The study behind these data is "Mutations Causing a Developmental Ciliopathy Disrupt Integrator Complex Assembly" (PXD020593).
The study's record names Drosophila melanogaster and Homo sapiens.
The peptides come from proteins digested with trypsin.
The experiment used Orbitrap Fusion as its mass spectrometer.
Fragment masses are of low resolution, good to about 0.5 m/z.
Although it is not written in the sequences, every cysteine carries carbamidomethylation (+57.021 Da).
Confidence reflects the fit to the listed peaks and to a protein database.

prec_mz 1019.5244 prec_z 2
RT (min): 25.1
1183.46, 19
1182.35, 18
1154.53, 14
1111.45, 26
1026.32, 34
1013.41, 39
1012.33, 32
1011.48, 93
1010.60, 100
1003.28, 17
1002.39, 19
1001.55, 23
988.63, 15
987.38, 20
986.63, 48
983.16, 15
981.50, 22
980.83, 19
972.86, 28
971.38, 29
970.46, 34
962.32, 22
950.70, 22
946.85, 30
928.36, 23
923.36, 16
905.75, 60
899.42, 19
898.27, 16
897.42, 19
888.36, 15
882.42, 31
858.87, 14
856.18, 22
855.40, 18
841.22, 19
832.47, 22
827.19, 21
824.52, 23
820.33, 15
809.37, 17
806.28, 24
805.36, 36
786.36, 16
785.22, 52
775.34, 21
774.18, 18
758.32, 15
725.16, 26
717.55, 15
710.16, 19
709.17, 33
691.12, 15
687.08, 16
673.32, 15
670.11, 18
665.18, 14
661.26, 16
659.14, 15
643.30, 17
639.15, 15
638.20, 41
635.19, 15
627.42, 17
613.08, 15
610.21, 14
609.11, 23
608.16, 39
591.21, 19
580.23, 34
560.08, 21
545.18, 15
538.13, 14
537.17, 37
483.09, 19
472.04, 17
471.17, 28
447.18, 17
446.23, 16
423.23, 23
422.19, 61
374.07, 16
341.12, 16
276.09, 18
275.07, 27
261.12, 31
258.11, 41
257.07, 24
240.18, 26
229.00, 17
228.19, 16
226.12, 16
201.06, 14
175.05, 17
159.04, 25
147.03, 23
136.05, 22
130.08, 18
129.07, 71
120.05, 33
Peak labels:
- 147.03: y(1) +K
- 275.07: y(2) +Q
- 422.19: y(3) +F
- 537.17: y(4) +D
- 638.20: y(5) +T
- 785.22: y(6) +F
- 1012.33: y(8) +NL
- 1111.45: y(9) +V
- 1182.35: y(10) +A
- 665.18: y(11)++ +F
- 905.75: y(15)++
- 229.00: b(2) +LD
- 471.17: b(4) +KN
- 608.16: b(5) +H
- 709.17: b(6) +T
- 856.18: b(7) +F
- 1026.32: b(9) +AV
- 882.42: b(15)++
- 591.21: b(5)-NH3
- 691.12: b(6)-H2O
- 201.06: a(2)
- 580.23: a(5)
- 1010.60: precursor-H2O++
- 120.05: imm. F
- 423.23: y(3) M+1
- 538.13: y(4) M+1
- 639.15: y(5) M+1
- 710.16: b(6) M+1
- 786.36: y(6) M+1
Peptide call: LDKNHTFAVNLFTDFQK
ID confidence: 0.99
Chemical formula: C94H140N24O27; Calculated monoisotopic mass: 2037.0320 Da; Precursor error: +1.1 ppm; Share of listed intensity explained: 36%; Backbone bonds with an ion: 13 of 16; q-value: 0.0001; From protein: Eukaryotic translation initiation factor 3 subunit B (eIF3b, Q0E940); Species: Drosophila melanogaster; Precursor neutral mass: 2037.034 Da; Order taken from the database: L1-D2, K3-N4, N10-L11